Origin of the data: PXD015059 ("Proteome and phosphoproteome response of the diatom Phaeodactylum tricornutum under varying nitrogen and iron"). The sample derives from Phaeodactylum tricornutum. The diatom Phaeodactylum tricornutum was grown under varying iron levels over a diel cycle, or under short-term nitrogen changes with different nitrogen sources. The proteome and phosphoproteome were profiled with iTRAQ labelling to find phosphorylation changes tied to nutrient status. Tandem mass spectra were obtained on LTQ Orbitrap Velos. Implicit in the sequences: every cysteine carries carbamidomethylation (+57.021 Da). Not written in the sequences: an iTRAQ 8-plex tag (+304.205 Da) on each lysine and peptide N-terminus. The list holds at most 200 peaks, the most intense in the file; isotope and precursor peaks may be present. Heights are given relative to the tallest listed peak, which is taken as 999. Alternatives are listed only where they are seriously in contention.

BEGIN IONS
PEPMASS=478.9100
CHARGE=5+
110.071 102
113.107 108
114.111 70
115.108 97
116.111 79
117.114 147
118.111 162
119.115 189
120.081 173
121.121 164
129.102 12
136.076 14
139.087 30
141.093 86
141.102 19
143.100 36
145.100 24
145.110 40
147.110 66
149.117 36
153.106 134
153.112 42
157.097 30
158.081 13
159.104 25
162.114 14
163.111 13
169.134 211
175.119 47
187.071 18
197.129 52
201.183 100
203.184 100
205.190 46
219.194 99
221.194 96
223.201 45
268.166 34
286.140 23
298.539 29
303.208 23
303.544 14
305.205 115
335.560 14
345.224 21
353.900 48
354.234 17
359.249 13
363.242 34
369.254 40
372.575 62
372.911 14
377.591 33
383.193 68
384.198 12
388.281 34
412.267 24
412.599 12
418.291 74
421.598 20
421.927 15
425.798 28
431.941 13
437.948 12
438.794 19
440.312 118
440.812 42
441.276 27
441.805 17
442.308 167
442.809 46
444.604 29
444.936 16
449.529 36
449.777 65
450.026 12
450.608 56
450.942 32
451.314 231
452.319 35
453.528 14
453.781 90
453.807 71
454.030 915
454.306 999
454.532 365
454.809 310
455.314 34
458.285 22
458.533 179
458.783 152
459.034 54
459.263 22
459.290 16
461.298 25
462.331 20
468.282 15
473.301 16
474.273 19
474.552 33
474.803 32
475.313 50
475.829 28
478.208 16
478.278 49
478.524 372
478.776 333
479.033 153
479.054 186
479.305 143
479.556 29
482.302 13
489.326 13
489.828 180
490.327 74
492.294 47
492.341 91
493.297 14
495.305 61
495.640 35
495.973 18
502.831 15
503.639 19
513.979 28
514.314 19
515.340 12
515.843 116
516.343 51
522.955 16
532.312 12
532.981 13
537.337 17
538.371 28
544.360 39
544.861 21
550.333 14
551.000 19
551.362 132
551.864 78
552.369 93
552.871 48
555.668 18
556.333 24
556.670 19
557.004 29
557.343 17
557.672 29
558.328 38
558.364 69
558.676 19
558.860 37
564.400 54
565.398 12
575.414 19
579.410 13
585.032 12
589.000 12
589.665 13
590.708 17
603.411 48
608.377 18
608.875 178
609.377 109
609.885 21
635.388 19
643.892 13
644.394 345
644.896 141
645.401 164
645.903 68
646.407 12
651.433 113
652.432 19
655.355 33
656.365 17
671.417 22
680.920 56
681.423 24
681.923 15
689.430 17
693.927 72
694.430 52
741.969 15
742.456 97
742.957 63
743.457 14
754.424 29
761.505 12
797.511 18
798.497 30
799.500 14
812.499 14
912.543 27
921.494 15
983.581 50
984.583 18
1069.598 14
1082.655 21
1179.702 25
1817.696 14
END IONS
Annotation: 451.314: y1, 442.308: y2^2, 515.843: y3^2, 551.362: y4^2, 608.875: y5^2, 644.394: y6^2, 693.927: y7^2, 742.456: y8^2, 495.305: y8^3, 418.291: b1, 475.313: b2, 454.306: b3^2, 502.831: b4^2, 680.920: b8^2, 635.388: y6-18^2, 797.511: parent^3, 268.166: int(PVA), 286.140: int(VAD), 383.193: int(PVAD), 113.107: tag reporter, 114.111: tag reporter, 115.108: tag reporter, 116.111: tag reporter, 117.114: tag reporter, 118.111: tag reporter, 119.115: tag reporter, 121.121: tag reporter, 384.198: int(PVAD) 13C, 442.809: y2^2 13C, 452.319: y1 13C, 454.809: b3^2 13C, 455.314: b3^2 13C2, 495.640: y8^3 13C, 495.973: y8^3 13C2, 516.343: y3^2 13C, 551.864: y4^2 13C, 552.369: y4^2 13C2, 552.871: y4^2 13C3, 609.377: y5^2 13C, 609.885: y5^2 13C2, 644.896: y6^2 13C, 645.401: y6^2 13C2, 645.903: y6^2 13C3, 681.423: b8^2 13C, 681.923: b8^2 13C2, 694.430: y7^2 13C, 742.957: y8^2 13C, 743.457: y8^2 13C2
Possible peptides:
1) IGKPVADAFKK - secure
Modified residues: only the fixed ones
Molecular formula: C83[13C]28H188N26[15N]4O26
Matched intensity: 40%
Neutral mass: 2389.514 Da
Stretches of unproven order: none